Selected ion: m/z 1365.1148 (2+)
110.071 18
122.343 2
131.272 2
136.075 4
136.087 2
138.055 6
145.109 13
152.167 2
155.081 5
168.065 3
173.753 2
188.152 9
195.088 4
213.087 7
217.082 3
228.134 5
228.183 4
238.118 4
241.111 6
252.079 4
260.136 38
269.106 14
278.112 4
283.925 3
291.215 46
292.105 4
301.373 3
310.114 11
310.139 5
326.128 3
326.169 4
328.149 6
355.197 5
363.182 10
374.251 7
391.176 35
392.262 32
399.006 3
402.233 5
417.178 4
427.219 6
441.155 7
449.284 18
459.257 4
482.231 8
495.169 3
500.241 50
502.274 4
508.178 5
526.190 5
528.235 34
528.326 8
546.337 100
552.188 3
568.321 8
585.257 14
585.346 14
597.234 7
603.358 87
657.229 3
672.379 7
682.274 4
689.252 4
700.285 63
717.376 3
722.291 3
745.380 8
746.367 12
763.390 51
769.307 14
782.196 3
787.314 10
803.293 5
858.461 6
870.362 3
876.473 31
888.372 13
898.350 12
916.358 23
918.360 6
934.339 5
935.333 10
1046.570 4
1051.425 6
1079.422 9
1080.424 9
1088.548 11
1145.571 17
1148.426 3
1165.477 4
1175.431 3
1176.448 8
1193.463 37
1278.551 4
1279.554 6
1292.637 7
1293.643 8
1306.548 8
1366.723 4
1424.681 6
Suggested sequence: [+144.1021]-DMHGDSEYNIMFGPDIC[+57.0215]GPGTK[+144.1021], secure, 99%
Calculated mass: 2728.2175 Da | Matched intensity: 82% | Bonds covered: 20 of 21 | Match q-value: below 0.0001
Identified fragments:
y1: 291.215
y2: 392.262
y3: 449.284
y4: 546.337
y5: 603.358
y6: 763.390
y7: 876.473
y9: 1088.548
y10: 1145.571
y11: 1292.637
b1: 260.136
b2: 391.176
b3: 528.235
b4: 585.257
b5: 700.285
b6: 787.314
b7: 916.358
b8: 1079.422
b9: 1193.463
b10: 1306.548
y2-H2O: 374.251
y4-H2O: 528.326
y5-H2O: 585.346
y6-H2O: 745.380
y6-NH3: 746.367
y7-H2O: 858.461
b5-H2O: 682.274
b6-H2O: 769.307
b7-H2O: 898.350
b9-NH3: 1176.448
a2: 363.182
a3: 500.241
a8: 1051.425
a9: 1165.477
a10: 1278.551
internal GP: 155.081
internal HG: 195.088
internal PD: 213.087
internal SE: 217.082
internal NI: 228.134
internal MH-CO: 241.111
internal MH: 269.106
internal YN: 278.112
internal HGD: 310.114
internal MHG: 326.128
internal PDI: 326.169
internal FGPD: 417.178
internal MHGD: 441.155
internal DSEY: 495.169
H immonium: 110.071
Y immonium: 136.075
cleaved tag: 145.109
b8 M+1: 1080.424
y11 M+1: 1293.643

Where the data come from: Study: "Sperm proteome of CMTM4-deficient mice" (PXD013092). The sample analysed here came from Mus musculus. Sample details: material: sperm; itraq mix: Cmtm4 knockout and wild type. The digesting enzyme was trypsin. Mass spectrometer: Q Exactive.